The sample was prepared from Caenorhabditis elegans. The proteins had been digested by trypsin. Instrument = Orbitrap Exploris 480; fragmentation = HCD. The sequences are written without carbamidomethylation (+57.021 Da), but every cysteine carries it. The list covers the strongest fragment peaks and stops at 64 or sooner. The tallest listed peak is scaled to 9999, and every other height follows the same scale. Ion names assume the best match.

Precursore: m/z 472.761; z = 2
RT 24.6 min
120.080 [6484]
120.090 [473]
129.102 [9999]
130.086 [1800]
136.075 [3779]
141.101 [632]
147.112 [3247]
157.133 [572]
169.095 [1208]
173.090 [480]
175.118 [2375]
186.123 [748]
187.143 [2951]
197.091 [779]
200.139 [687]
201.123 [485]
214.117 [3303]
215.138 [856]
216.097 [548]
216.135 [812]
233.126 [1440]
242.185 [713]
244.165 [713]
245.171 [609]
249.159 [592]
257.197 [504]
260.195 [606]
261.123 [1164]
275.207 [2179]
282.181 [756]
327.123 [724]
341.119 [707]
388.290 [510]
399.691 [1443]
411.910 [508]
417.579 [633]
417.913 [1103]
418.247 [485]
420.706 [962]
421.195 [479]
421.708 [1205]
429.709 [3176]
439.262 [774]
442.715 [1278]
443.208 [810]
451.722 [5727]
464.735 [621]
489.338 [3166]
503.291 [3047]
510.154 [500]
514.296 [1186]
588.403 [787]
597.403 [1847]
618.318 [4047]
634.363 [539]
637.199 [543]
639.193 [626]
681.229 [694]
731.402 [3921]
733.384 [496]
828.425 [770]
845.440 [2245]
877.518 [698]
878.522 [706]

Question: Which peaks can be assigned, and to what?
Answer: 175.118: y1+, 503.291: y4+, 618.318: y5+, 731.402: y6+, 845.440: y7+, 214.117: b2+, 828.425: y7-NH3+, 197.091: b2-NH3+, 186.123: a2+

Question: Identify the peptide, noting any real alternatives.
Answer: {"VNIDTNIR": "confident, 99%"}

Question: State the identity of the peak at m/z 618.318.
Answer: m/z 618.318 corresponds to y5+, i.e. the last 5 residues (DTNIR), charge 1+.

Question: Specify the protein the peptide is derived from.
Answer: Piwi domain-containing protein (sago-2, A0A0U1RML5), residues 41 to 48; number of other genes with the same peptide: 1.